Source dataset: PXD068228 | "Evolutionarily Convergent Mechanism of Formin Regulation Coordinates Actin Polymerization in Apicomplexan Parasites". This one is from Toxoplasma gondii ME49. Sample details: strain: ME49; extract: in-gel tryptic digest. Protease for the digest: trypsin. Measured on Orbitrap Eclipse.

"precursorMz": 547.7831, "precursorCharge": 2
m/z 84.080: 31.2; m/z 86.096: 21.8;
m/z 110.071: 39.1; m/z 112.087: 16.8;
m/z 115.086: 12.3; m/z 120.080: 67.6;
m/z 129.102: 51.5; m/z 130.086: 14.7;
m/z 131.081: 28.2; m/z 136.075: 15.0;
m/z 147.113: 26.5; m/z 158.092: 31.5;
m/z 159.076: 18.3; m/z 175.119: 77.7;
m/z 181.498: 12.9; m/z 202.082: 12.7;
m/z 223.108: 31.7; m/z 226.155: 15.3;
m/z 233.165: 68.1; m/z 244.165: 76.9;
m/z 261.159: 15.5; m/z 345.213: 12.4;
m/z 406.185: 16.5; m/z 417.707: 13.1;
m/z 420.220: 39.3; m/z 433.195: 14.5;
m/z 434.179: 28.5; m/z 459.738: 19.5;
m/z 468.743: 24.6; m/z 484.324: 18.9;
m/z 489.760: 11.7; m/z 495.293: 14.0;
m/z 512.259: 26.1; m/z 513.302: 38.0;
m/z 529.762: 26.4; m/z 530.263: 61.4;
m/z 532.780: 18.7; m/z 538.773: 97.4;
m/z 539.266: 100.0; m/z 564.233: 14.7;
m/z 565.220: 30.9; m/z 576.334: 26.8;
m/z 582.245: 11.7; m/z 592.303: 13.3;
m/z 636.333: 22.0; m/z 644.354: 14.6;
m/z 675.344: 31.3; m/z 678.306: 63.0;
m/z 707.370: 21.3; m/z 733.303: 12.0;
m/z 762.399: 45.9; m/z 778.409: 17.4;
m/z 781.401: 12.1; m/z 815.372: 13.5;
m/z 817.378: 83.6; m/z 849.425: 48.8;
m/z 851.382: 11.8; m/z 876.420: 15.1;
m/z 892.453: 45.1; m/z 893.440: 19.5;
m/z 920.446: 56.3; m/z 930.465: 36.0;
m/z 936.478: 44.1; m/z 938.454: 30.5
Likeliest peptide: FLREESSAR, probability 99%
Chemical formula: C46H75N15O16; Theoretical neutral mass: 1093.5516 Da; Precursor error: +0.0 ppm; Bond coverage: 4 of 8; Observed mass: 1093.552 Da; Residues the ladder does not order: F1-L2, S6-A8
Fragment assignments:
86.096 → imm(L/I)
112.087 → imm(R-NH3)
120.080 → imm(F)
131.081 → internal SA-CO
158.092 → y1-NH3
159.076 → internal SA
175.119 → y1
233.165 → a2
261.159 → b2
417.707 → y7++
420.220 → y4
538.773 → parent-H2O++
539.266 → parent-NH3++
675.344 → b5
678.306 → y6
817.378 → y7-NH3
892.453 → a8
920.446 → b8
930.465 → y8-NH3